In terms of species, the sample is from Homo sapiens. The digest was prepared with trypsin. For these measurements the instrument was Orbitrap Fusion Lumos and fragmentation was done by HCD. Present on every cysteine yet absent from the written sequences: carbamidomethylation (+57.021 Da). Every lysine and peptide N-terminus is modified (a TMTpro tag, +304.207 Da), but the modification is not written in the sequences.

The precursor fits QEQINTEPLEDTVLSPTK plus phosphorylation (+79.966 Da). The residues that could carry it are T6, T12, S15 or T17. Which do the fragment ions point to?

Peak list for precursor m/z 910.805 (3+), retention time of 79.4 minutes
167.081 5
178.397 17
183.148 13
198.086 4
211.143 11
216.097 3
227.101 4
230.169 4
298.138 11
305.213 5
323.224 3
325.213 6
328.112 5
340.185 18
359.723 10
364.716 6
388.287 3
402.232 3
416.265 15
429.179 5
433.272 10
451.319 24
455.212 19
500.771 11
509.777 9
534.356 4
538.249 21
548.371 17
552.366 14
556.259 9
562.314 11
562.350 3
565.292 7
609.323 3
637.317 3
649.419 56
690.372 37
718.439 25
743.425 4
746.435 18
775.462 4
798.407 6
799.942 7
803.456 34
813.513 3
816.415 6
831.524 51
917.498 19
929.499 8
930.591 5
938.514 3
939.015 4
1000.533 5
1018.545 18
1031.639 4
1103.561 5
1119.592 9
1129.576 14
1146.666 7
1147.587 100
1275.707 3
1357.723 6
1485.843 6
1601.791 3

S15 accounts for y3²⁺ at 325.213, y2 at 552.366 and y3 at 649.419, which T17 cannot do. Looking at y4 at 816.415 and y5 at 929.499, the match is with S15, not with T12. S15 fits y5 at 929.499, b6 at 1018.545 and b7 at 1147.587; the alternative, T6, fails to. Modification site S15, peptide QEQINTEPLEDTVLS(ph)PTK.

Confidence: firm, 99%
Matched peaks: PL-CO internal 183.15, NT-H2O internal 198.09, PL internal 211.14, NT internal 216.10, EP internal 227.10, whole tag 305.21, y3²⁺ 325.21, EPL internal 340.19, y4-H3PO4²⁺ 359.72, y5-H3PO4²⁺ 416.27, b1 433.27, y1 451.32, PLED internal 455.21, y2-H2O 534.36, y2 552.37, PLEDT internal 556.26, b2 562.31, y3 649.42, b3 690.37, y4-H3PO4 718.44, y11-H3PO4²⁺ 743.43, a4 775.46, y4-H2O 798.41, b4 803.46, y4 816.42, y5-H3PO4 831.52, b5 917.50, y5 929.50, y6-H3PO4 930.59, b6-H2O 1000.53, b6 1018.55, y7-H3PO4 1031.64, a7 1119.59, b7-H2O 1129.58, y8-H3PO4 1146.67, b7 1147.59, y9-H3PO4 1275.71, b9 1357.72, y11-H3PO4 1485.84, b11 1601.79